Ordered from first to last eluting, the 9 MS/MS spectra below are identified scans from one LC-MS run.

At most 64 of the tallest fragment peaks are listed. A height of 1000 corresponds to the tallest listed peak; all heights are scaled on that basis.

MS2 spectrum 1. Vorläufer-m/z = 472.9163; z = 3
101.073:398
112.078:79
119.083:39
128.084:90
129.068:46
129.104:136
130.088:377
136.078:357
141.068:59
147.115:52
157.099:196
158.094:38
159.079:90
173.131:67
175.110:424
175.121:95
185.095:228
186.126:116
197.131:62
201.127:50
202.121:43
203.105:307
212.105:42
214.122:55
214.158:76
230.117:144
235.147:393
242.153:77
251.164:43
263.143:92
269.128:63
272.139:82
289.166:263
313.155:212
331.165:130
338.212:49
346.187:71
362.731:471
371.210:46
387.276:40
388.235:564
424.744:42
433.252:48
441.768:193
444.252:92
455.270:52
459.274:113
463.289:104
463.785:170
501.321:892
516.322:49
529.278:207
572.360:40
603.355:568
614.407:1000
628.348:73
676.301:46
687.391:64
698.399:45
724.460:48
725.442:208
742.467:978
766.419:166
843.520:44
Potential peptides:
1. DKGVEM(+15.99)IVGPEAR: highly likely, 90%
Modifications: oxidation on M6; Elemental formula: C59H101N17O21S; Precursor neutral mass: 1415.727 Da; Residues the ladder does not order: D1-M6, G9-A12
Peaks accounted for: {"y1-NH3": 158.094, "y1": 175.121, "y5": 529.278, "y6": 628.348, "b6": 676.301}

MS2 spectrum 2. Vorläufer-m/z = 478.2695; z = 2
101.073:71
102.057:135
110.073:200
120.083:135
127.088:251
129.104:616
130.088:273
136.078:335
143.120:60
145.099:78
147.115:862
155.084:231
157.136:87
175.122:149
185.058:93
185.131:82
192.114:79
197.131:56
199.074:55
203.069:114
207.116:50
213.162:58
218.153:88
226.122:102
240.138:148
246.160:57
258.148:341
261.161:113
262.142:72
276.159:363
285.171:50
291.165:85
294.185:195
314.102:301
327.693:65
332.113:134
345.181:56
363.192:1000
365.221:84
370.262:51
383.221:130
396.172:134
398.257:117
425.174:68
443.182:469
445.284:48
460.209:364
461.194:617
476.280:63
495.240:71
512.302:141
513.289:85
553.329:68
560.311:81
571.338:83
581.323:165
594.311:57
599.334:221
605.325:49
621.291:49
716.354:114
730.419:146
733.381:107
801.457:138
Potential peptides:
1. GPAGIDALNK: almost certain, 99%
Modifications: none; Elemental formula: C41H70N12O14; Precursor neutral mass: 954.524 Da; Residues the ladder does not order: G1-P2, G4-I5, A7-L8
Peaks accounted for: {"a2": 127.088, "y1-H2O": 129.104, "y1-NH3": 130.088, "y1": 147.115, "b2": 155.084, "b3": 226.122, "y2": 261.161, "y4": 445.284, "y5": 560.311, "y7": 730.419, "y8": 801.457}

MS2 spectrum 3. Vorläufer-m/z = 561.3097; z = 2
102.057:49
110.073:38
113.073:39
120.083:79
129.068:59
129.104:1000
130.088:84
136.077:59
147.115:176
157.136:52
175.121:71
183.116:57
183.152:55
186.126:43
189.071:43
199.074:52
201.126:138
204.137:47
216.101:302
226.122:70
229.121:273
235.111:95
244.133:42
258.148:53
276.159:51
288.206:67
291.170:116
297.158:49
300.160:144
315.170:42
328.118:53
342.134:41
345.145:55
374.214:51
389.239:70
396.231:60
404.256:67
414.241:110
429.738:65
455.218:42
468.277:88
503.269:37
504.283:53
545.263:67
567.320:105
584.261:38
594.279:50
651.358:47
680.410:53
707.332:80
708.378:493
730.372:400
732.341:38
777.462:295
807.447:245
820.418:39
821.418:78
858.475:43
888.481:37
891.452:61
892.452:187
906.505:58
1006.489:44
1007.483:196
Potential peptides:
1. ADKVGFESLR: almost certain, 99%
Modifications: none; Elemental formula: C49H80N14O16; Protein's organism: Carnobacterium maltaromaticum; Precursor neutral mass: 1120.605 Da; Residues the ladder does not order: A1-D2, E7-S8
Peaks accounted for: {"immonium E": 102.057, "immonium F": 120.083, "y1": 175.121, "y2": 288.206, "b3-H2O": 297.158, "b3": 315.170, "b4-H2O": 396.231, "b4": 414.241, "y8++": 468.277, "y4": 504.283, "y5": 651.358, "y6": 708.378, "y7": 807.447}

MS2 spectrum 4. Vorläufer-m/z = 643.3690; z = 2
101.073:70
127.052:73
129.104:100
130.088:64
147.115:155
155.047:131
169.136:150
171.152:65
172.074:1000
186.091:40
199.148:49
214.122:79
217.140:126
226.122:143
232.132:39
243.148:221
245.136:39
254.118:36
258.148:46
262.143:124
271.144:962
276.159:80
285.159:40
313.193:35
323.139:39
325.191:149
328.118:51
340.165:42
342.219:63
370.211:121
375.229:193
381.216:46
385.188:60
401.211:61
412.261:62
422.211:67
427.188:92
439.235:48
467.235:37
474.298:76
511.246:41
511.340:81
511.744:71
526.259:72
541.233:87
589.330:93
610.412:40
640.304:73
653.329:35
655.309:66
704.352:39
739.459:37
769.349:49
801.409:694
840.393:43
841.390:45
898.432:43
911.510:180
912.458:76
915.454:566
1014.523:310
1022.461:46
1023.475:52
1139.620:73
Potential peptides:
1. RALVAVEGDIDK: highly likely, 90%
Modifications: none; Elemental formula: C55H96N16O19; Protein's organism: Carnobacterium maltaromaticum; Precursor neutral mass: 1284.723 Da; Residues the ladder does not order: R1-A5, G8-D9
Peaks accounted for: {"y1-H2O": 129.104, "y1-NH3": 130.088, "y1": 147.115, "y2": 262.143, "y3": 375.229, "b5": 511.340, "b6": 610.412, "b7": 739.459, "b9": 911.510, "b11": 1139.620}
Further peaks fit a co-eluting peptide: GNVVNPDDVVEK, 2+, precursor 642.83. Ions: b2 172.074, b3 271.144, y2 276.159, b4 370.211, y4 474.298, y5 589.330, y6 704.352, y7 801.409, y8 915.454, y9 1014.523

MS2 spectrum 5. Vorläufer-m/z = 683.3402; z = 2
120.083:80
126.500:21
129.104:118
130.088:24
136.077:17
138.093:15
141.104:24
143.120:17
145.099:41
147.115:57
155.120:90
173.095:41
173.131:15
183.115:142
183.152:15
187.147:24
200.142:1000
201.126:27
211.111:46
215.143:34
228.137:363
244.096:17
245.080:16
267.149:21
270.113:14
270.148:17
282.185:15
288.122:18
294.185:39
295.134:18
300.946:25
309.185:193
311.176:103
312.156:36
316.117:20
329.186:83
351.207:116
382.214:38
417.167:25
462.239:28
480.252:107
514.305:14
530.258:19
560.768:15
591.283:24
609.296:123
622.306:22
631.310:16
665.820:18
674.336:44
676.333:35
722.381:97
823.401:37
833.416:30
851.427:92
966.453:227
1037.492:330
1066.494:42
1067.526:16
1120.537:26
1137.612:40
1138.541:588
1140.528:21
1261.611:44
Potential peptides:
1. NLTADEIEEGFK: almost certain, 99%
Modifications: none; Elemental formula: C59H92N14O23; Protein's organism: Carnobacterium maltaromaticum; Precursor neutral mass: 1364.666 Da; Residues the ladder does not order: N1-L2
Peaks accounted for: {"immonium F": 120.083, "y1-H2O": 129.104, "y1-NH3": 130.088, "TA-CO internal": 145.099, "y1": 147.115, "TA internal": 173.095, "LT-CO internal": 187.147, "a2": 200.142, "b2-NH3": 211.111, "LT internal": 215.143, "b2": 228.137, "DE internal": 245.080, "TAD-H2O internal": 270.113, "TAD internal": 288.122, "y2": 294.185, "b3-H2O": 311.176, "b3-NH3": 312.156, "ADE internal": 316.117, "b3": 329.186, "y3": 351.207, "b4-H2O": 382.214, "TADE internal": 417.167, "y4-H2O": 462.239, "y4": 480.252, "y10-H2O++": 560.768, "y5-H2O": 591.283, "y5": 609.296, "precursor-H2O++": 674.336, "y6": 722.381, "y7-H2O": 833.416, "y7": 851.427, "y8": 966.453, "y9": 1037.492, "y10-H2O": 1120.537, "y10": 1138.541}

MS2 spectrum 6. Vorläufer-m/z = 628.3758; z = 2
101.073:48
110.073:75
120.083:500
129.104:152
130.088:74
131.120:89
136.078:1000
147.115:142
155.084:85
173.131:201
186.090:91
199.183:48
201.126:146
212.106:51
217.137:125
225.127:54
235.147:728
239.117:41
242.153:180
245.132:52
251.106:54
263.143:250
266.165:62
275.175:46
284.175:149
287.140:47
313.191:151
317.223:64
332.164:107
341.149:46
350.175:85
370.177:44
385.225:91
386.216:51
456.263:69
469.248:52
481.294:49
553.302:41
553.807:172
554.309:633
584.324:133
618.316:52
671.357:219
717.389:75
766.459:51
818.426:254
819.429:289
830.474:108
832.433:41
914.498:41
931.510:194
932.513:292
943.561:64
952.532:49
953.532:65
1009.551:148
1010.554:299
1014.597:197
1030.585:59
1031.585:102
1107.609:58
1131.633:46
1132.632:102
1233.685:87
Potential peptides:
1. IQAIIVDQLDK: highly likely, 90%
Modifications: none; Elemental formula: C56H98N14O18; Protein's organism: Carnobacterium maltaromaticum; Precursor neutral mass: 1254.737 Da; Residues the ladder does not order: I1-Q2, D7-D10
Peaks accounted for: {"immonium Q": 101.073, "y1-H2O": 129.104, "y1-NH3": 130.088, "y1": 147.115, "b2-NH3": 225.127, "b2": 242.153, "b3": 313.191, "y5": 618.316, "y6": 717.389, "y7": 830.474, "y8": 943.561, "y9": 1014.597}
Further peaks fit a co-eluting peptide: VYSLGQTTVIFSGAATHK, 3+, precursor 627.35. Ions: b2 263.143, y2 284.175, b3 350.175, y3 385.225, y4 456.263, y6 584.324, y7 671.357, y8 818.426, y9 931.510, y10 1030.585, y11 1131.633

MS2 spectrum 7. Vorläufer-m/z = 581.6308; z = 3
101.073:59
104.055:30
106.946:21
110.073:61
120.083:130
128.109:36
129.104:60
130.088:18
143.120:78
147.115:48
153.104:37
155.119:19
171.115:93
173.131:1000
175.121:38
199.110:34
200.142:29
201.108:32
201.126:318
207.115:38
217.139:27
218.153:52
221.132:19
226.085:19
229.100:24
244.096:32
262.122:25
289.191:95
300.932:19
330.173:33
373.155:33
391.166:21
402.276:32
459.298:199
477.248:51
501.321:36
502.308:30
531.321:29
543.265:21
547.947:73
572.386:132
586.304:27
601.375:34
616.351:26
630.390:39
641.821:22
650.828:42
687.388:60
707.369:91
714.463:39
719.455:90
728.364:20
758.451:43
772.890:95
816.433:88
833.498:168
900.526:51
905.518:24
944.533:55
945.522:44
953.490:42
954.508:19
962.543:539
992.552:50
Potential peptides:
1. TPMLEAFHEADNVLR: almost certain, 99%
Modifications: none; Elemental formula: C76H119N21O24S; Precursor neutral mass: 1741.871 Da; Residues the ladder does not order: A6-F7, N12-L14
Peaks accounted for: {"immonium M": 104.055, "immonium H": 110.073, "immonium F": 120.083, "a2": 171.115, "y1": 175.121, "b2": 199.110, "y8++": 477.248, "y4": 501.321, "y14+++": 547.947, "y10++": 586.304, "y5": 616.351, "y11-H2O++": 641.821, "y11++": 650.828, "y6": 687.388, "y12++": 707.369, "y13++": 772.890, "y7": 816.433, "y8": 953.490}
Further peaks fit a co-eluting peptide: TVENFLGLAAK, 2+, precursor 581.84. Ions: y1 147.115, b2 201.126, y2 218.153, y3 289.191, b3 330.173, y4 402.276, y5 459.298, y6 572.386, y7 719.455, y8 833.498, b9 945.522, y9 962.543

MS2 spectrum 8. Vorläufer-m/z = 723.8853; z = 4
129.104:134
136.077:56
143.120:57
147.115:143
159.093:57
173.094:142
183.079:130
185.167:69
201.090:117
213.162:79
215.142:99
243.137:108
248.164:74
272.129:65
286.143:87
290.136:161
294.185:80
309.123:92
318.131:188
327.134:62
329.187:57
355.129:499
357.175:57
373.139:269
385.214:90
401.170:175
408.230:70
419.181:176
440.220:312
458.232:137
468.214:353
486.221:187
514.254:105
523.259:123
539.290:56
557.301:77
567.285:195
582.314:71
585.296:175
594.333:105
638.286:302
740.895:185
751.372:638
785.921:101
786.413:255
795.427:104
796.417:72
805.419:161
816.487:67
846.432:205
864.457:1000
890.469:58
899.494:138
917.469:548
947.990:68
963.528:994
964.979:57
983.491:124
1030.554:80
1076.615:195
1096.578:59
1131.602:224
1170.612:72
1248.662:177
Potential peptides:
1. VKENDSIIVDGLEGDVIIHPEASDVTK: highly likely, 90%
Modifications: none; Elemental formula: C125H206N32O46; Protein's organism: Carnobacterium maltaromaticum; Precursor neutral mass: 2891.512 Da; Residues the ladder does not order: V1-I7, G14-I17, P20-V25
Peaks accounted for: {"y1-H2O": 129.104, "y1": 147.115, "y2": 248.164, "b10++": 557.301, "y14++": 740.895, "b7": 786.413, "y15-H2O++": 796.417, "y15++": 805.419, "y8": 846.432, "y17++": 890.469, "b8": 899.494, "y18++": 947.990, "y9": 983.491, "y10": 1096.578, "b11": 1170.612}
Further peaks fit a co-eluting peptide: EAGDIVILDDNFK, 2+, precursor 724.88. Ions: b2 201.090, y2 294.185, b4 373.139, y3 408.230, y4 523.259, b6 585.296, y5 638.286, y6 751.372, y7 864.457, y8 963.528, y9 1076.615, y11 1248.662

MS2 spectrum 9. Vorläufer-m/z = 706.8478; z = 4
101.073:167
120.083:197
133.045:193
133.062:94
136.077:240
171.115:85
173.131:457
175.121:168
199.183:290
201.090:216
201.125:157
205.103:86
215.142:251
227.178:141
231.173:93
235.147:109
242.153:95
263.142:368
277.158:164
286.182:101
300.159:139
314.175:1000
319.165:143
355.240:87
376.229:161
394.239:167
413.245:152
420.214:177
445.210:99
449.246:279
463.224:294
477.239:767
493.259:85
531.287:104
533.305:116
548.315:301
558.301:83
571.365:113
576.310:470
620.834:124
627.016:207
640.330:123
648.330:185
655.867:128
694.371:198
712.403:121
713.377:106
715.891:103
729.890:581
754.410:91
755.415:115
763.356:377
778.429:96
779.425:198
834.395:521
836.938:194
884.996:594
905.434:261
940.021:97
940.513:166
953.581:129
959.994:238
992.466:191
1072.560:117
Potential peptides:
1. GAVHQFKPDLFFAVDC(+57.02)SAADDLTGDK: almost certain, 99%
Modifications: carbamidomethylation on C16; Elemental formula: C125H186N32O41S; Precursor neutral mass: 2823.362 Da; Residues the ladder does not order: G1-Q5, K7-F11, G24-K26
Peaks accounted for: {"a2": 101.073, "immonium F": 120.083, "immonium C(cam)": 133.045, "y3": 319.165, "y4": 420.214, "b5": 493.259, "y5": 533.305, "b15+++": 558.301, "b11++": 620.834, "b6": 640.330, "y6": 648.330, "b12++": 694.371, "b13++": 729.890, "y7": 763.356, "b14++": 779.425, "y8": 834.395, "b15++": 836.938, "y9": 905.434, "y10": 992.466}

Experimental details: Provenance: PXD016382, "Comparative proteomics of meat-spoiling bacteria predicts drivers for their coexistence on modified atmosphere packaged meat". Experimental condition: material: bacterial cells; medium: meat simulation medium; time: exponential growth phase. Digestion protease: trypsin. Acquired on Q Exactive HF-X with HCD.